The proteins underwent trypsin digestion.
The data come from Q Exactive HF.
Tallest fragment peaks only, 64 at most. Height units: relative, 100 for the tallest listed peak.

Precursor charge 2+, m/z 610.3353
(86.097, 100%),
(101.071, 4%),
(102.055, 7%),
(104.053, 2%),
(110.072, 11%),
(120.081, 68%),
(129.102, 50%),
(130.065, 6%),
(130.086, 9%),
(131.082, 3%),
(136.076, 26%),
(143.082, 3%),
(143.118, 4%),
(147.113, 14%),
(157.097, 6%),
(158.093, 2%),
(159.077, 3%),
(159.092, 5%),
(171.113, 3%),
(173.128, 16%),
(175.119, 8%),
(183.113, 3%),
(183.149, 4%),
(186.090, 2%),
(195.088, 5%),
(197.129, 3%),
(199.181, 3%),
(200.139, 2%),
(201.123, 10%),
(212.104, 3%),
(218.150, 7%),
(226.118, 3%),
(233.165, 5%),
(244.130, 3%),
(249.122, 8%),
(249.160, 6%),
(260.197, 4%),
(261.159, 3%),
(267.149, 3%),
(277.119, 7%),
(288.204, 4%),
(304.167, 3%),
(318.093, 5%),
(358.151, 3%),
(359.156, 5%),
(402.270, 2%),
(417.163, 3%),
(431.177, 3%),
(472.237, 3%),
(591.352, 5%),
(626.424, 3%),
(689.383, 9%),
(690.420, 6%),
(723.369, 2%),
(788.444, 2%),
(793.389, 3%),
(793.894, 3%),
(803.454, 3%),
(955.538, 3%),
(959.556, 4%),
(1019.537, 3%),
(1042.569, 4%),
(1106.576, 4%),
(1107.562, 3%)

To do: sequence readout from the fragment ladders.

The neutral mass is 1218.656 Da for the 2+ precursor at m/z 610.3353.

y series, C-terminal end first, starting from the mass of water plus a proton (19.018):
y1 147.113: +128.095 = K
y2 260.197: +113.084 = L/I
y(n) 591.352: +331.155 = an unread stretch
y(n) 690.420: +99.068 = V
y(n) 1019.537: +329.117 = an unread stretch
y(n) 1106.576: +87.039 = S
MH+ - last y ion: 113.09 = L/I

b ions read from the N-terminal end; the starting point is a proton (1.007):
b2 201.123: +200.116 = a gap consistent with L/I + S, or T + V
b4 431.177: +230.054 = tentatively D + D

The complement of y 690.420 lies 99.07 from b 431.177: V

Result: LS(230.054 Da)VV(331.155 Da)LK, incomplete where a mass is shown. Mass does not tell L from I, so L stands for either.

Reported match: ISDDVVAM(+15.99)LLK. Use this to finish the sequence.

DD weighs 230.054, for the gap of 230.054.
AM(+15.99)L weighs 331.157, for the gap of 331.155.
Calculated mass 1218.653 Da; observed 1218.656 Da.

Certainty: 0.99
Ion assignments:
m/z 86.097: imm(L/I)
m/z 104.053: imm(M)
m/z 129.102: y1-H2O
m/z 130.086: y1-NH3
m/z 147.113: y1
m/z 173.128: a2
m/z 183.113: b2-H2O
m/z 201.123: b2
m/z 260.197: y2
m/z 318.093: internal-SDD
m/z 417.163: internal-SDDV
m/z 431.177: b4
m/z 591.352: y5
m/z 626.424: y6-CH4SO
m/z 690.420: y6
m/z 1019.537: y9
m/z 1106.576: y10